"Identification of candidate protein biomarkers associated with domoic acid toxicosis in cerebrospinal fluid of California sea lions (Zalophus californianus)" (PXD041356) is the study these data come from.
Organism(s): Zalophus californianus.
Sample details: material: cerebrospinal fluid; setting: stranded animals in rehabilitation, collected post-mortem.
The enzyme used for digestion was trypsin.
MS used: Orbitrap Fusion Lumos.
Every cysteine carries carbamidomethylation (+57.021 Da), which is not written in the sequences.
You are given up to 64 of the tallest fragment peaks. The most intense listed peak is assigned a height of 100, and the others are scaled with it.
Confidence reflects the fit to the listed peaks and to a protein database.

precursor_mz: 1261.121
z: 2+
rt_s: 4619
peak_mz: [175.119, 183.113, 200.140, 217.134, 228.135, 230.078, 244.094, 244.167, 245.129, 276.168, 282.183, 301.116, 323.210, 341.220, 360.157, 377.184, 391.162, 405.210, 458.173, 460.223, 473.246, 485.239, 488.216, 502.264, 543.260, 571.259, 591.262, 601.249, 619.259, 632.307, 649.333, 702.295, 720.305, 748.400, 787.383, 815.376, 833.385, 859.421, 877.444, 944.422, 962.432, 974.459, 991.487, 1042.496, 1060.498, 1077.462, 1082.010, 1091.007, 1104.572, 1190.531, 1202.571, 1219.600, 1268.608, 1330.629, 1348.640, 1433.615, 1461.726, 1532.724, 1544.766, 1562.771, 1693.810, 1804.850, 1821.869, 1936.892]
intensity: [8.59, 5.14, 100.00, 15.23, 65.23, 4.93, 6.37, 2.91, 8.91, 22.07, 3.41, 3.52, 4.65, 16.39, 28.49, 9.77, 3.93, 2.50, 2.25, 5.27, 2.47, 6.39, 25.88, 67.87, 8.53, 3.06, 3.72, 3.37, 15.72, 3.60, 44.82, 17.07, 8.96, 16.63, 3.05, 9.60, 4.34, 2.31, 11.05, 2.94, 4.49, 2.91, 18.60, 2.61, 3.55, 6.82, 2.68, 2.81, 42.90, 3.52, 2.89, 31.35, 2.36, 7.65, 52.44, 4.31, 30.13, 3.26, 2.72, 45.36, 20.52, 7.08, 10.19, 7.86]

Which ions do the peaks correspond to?
y1 (175.119); y2 (276.168); y3 (405.210); y4 (502.264); y5 (649.333); y6 (748.400); y7 (877.444); y8 (991.487); y9 (1104.572); y10 (1219.600); y11 (1348.640); y12 (1461.726); y13 (1562.771); y14 (1693.810); y15 (1821.869); y16 (1936.892); y17++ (1042.496); y18++ (1091.007); b2 (228.135); b3 (341.220); y4-NH3 (485.239); y5-NH3 (632.307); y8-NH3 (974.459); y10-NH3 (1202.571); y11-H2O (1330.629); y13-H2O (1544.766); y15-NH3 (1804.850); y18-H2O++ (1082.010); b3-H2O (323.210); a2 (200.140); internal PF-CO (217.134); internal DQ (244.094); internal PF (245.129); internal PFD (360.157); internal FDQ (391.162); internal PFDQ (488.216); internal PFDQM (619.259); internal PFDQMT (720.305)

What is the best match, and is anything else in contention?
NIIPFDQMTIEDLNEVFPETR
Match confidence: 0.99
Also possible: nothing close

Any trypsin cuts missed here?
No, none.

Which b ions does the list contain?
b2 and b3.